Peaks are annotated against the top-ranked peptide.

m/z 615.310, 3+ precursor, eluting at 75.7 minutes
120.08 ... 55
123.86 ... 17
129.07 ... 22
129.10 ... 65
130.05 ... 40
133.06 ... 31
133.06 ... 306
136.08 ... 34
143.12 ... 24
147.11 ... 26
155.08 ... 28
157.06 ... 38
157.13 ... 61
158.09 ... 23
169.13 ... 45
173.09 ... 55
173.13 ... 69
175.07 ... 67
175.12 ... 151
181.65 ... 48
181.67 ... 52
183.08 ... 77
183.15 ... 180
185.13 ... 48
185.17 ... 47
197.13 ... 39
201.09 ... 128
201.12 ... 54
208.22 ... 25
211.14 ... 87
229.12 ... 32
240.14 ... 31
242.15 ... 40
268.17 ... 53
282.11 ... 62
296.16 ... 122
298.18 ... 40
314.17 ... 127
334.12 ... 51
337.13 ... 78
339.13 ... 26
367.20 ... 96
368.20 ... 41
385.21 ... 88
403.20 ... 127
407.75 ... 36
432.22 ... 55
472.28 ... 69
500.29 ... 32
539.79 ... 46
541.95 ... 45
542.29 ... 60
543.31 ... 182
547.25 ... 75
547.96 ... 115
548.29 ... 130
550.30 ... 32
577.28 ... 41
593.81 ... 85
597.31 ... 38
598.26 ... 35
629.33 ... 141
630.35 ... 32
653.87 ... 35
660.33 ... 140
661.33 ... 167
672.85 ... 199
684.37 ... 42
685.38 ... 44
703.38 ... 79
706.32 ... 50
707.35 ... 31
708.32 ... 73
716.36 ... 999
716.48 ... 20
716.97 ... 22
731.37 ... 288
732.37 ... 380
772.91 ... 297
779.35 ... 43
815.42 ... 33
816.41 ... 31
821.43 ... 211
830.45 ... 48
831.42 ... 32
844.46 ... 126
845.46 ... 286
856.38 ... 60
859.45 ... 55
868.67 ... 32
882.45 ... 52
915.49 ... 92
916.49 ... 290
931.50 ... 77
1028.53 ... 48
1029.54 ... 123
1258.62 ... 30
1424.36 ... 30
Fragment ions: 716.36 y13++, 772.91 y14++, 821.43 y15++, 672.85 y12++, 543.31 y9++, 175.12 y1, 629.33 y11++, 547.96 y15+++, 175.07 a2, 282.11 b3-H2O, 298.18 internal SPL, 407.75 y6++, 707.35 y13-H2O++, 158.09 y1-NH3
Leading candidate: DSPLSSGDAAELEQLRR (0.99)
Elemental formula: C75H126N24O30 | Theoretical neutral mass: 1842.9072 Da | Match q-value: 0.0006 | Observed mass: 1842.908 Da | Residues whose order the peaks leave open: D1-S2, G7-D8, A9-E11, L12-R16
Probably mixed in: EALALALDQER, charge 2, m/z 614.83; its peaks: 201.09 b2, 314.17 b3, 385.21 b4, 432.22 y3, 547.25 y4, 660.33 y5, 731.37 y6, 844.46 y7, 915.49 y8

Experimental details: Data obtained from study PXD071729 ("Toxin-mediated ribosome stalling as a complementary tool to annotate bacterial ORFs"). Sample organism: Mycobacterium tuberculosis H37Rv. Proteolysis was carried out with trypsin. Data acquired on Orbitrap Eclipse.